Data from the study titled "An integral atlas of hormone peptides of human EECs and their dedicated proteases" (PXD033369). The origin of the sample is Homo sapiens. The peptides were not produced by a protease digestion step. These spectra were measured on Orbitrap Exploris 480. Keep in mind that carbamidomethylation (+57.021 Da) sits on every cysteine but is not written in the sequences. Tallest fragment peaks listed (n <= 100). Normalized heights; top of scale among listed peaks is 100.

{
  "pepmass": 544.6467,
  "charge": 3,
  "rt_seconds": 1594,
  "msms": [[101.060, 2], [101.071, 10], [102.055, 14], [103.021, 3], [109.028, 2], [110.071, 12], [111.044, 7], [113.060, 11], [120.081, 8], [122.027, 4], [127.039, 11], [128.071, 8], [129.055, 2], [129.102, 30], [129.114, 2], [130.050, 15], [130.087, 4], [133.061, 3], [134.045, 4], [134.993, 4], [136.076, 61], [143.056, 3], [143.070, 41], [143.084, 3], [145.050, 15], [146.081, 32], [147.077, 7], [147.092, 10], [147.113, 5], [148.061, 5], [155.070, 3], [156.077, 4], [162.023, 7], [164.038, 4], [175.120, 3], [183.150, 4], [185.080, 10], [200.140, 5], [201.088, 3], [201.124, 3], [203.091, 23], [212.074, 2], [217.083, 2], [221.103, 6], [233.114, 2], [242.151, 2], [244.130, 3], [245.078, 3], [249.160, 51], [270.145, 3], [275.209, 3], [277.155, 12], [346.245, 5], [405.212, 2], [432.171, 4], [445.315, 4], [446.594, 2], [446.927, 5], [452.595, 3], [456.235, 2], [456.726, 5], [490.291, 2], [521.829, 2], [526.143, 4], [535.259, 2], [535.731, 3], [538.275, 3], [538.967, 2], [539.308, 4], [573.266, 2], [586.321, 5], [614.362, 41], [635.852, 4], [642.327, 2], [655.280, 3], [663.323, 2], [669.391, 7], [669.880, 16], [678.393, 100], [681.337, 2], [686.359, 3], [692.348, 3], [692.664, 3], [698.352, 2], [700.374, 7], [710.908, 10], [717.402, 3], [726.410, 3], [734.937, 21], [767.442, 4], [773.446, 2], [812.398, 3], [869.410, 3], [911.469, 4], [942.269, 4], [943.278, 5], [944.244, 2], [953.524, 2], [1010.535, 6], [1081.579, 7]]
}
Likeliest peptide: YLQGQRLDNVVAKK 0.99
PTMs: none; Calculated monoisotopic mass: 1630.9155 Da; Intensity explained: 48%; Bonds covered: 9 of 13; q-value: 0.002; Source protein: Neuroendocrine protein 7B2 (SCG5, P05408); Position in protein: 186-199; Protein's organism: Homo sapiens; Measured neutral mass: 1630.918 Da; Order not fixed by the main ion series: G4-Q5, R6-L7, D8-V10
Matched peaks:
y1: 147.11
y2: 275.21
y3: 346.25
y4: 445.32
y7: 773.45
y9 2+: 521.83
y11 2+: 614.36
y12 2+: 678.39
y12 3+: 452.60
y13 2+: 734.94
y13 3+: 490.29
b2: 277.16
b3: 405.21
y1-H2O: 129.10
y1-NH3: 130.09
y12-H2O 2+: 669.39
y12-NH3 2+: 669.88
b5-NH3: 573.27
a2: 249.16
precursor-NH3 3+: 538.97
AK internal: 200.14
LQ internal: 242.15
immonium Q: 101.07
immonium R: 129.11
immonium Y: 136.08